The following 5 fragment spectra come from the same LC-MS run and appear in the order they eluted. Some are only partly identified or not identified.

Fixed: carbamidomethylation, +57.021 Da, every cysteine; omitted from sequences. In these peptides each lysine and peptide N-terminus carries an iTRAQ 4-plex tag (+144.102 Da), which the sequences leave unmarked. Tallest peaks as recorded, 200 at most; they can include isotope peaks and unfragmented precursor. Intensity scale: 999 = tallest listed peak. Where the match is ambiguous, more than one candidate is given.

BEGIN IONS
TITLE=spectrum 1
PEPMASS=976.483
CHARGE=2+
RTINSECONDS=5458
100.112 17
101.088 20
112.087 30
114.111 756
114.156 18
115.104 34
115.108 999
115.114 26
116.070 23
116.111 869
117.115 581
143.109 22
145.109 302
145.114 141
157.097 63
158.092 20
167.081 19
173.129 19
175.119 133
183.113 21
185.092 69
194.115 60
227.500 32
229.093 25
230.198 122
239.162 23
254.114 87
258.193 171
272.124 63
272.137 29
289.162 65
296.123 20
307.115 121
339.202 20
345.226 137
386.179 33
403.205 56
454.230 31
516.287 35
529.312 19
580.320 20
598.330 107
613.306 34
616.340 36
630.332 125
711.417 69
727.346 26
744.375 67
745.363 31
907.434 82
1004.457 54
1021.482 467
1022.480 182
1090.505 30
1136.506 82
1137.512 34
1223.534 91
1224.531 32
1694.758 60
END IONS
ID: unidentified

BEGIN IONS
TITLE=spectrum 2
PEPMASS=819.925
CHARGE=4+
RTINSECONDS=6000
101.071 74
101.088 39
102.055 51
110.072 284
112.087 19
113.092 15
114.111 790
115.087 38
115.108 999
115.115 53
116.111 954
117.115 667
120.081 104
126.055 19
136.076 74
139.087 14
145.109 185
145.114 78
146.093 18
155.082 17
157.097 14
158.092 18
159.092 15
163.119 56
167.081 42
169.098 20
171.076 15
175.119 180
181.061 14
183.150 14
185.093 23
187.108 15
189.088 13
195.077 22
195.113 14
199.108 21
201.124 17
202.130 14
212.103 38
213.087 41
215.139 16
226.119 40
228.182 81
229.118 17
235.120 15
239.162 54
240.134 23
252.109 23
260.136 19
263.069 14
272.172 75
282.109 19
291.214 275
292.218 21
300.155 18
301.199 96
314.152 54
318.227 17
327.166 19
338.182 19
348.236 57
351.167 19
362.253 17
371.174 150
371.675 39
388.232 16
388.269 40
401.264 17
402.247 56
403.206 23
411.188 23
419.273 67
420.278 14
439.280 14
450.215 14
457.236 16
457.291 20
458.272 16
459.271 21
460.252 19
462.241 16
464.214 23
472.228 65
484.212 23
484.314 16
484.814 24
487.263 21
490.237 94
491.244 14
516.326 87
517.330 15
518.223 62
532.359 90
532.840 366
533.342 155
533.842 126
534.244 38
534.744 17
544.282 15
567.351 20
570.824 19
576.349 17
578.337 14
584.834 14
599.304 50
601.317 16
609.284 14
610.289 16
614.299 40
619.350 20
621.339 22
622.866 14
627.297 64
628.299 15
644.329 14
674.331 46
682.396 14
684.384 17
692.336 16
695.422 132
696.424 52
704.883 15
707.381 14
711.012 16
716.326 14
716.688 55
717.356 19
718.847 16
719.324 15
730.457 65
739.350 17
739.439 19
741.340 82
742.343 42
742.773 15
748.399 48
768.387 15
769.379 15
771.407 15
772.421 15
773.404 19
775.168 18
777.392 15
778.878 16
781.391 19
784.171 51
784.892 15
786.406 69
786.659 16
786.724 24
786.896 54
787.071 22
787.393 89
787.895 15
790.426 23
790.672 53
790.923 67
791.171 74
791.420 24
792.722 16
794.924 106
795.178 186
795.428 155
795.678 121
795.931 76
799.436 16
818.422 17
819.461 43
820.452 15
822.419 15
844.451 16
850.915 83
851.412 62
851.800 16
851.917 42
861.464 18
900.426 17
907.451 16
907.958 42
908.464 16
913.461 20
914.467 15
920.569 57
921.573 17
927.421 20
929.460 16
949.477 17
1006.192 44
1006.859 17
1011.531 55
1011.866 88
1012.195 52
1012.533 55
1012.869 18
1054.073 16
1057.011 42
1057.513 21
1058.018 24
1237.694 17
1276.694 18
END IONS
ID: unassigned

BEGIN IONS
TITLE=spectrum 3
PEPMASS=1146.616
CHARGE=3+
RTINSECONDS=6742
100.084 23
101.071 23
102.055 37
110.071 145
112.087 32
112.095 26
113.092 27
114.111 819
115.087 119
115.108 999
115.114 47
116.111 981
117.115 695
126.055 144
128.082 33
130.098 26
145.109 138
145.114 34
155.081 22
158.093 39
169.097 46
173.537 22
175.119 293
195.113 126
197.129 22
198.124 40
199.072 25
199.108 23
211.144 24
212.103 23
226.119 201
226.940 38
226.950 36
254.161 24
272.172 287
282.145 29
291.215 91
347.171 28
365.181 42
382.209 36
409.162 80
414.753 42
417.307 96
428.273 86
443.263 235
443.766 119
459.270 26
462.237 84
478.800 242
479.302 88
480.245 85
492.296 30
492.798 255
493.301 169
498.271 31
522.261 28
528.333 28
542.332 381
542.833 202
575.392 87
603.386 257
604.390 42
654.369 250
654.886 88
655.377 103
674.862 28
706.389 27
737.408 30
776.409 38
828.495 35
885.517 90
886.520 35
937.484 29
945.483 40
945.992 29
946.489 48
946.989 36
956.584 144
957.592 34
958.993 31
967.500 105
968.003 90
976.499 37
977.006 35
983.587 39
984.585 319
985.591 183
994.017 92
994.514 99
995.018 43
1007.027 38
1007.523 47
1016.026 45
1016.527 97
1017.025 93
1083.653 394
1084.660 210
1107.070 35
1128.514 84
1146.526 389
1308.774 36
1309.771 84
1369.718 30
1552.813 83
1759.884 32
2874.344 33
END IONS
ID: not identified

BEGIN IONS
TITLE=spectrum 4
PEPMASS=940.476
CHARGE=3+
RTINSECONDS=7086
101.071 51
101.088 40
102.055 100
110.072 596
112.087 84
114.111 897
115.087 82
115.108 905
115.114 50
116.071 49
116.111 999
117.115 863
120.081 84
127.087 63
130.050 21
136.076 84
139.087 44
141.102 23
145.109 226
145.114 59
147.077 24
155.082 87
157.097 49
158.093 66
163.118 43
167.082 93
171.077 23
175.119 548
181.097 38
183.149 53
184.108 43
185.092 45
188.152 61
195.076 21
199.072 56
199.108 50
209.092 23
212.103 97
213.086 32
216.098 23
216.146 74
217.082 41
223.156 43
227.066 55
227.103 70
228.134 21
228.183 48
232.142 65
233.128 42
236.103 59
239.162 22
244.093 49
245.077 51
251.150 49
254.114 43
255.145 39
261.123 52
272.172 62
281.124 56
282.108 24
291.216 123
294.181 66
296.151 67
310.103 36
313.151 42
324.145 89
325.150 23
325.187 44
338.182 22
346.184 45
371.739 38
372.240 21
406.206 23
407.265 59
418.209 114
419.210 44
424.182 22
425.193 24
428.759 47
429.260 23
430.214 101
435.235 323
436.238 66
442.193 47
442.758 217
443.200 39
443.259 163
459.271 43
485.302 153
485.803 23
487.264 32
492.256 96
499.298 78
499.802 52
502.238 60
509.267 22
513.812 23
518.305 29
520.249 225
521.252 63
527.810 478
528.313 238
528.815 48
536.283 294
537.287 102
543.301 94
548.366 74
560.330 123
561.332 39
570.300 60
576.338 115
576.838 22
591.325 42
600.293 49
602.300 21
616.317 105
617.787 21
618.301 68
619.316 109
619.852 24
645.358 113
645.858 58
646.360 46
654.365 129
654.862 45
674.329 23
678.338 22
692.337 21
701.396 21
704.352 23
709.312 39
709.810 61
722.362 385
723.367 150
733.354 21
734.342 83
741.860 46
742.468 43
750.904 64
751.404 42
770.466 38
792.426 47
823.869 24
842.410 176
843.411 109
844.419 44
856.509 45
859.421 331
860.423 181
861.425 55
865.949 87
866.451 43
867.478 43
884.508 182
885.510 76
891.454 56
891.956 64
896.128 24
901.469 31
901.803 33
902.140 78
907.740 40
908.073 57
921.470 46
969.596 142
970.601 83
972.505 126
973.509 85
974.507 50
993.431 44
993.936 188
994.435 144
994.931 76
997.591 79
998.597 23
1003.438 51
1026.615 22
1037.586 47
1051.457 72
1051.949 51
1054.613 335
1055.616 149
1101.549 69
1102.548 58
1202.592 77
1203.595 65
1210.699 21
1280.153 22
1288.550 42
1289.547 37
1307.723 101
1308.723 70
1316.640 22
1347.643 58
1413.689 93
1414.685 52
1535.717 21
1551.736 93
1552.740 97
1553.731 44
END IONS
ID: none found

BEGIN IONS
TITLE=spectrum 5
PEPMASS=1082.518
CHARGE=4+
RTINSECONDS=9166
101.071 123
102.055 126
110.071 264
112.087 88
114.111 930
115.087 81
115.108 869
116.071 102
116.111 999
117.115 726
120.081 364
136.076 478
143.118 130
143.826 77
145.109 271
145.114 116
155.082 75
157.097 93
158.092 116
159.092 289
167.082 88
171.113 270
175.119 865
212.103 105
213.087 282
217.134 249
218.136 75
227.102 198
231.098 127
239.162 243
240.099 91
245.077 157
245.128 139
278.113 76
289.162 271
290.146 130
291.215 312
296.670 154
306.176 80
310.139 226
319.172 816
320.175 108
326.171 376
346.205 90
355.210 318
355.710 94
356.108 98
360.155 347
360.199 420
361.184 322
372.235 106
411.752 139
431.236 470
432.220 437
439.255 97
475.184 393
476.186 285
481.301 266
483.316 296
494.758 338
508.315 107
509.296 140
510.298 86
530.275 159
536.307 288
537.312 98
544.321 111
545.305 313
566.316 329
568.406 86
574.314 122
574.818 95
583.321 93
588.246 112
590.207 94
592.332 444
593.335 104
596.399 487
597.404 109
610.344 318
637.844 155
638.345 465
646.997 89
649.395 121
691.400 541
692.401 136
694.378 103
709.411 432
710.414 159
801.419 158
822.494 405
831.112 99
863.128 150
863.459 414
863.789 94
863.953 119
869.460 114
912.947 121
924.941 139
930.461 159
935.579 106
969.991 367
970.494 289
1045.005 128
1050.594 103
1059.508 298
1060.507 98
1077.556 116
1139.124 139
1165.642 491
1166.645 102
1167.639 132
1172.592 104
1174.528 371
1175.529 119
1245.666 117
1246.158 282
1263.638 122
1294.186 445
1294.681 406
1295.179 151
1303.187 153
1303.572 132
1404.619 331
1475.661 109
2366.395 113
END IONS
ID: unknown

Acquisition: Sample: Mus musculus. Urea/thiourea lysis, reduction/alkylation, trypsin digestion, 4-plex iTRAQ labelling, phosphopeptide enrichment into single, multi and non-phosphorylated pools, offline HILIC fractionation (10 fractions), DDA on Q Exactive Plus. Sample conditions: material: primary astrocytes; extract: singly phosphorylated peptides; fraction: 2. Digestion protease: trypsin.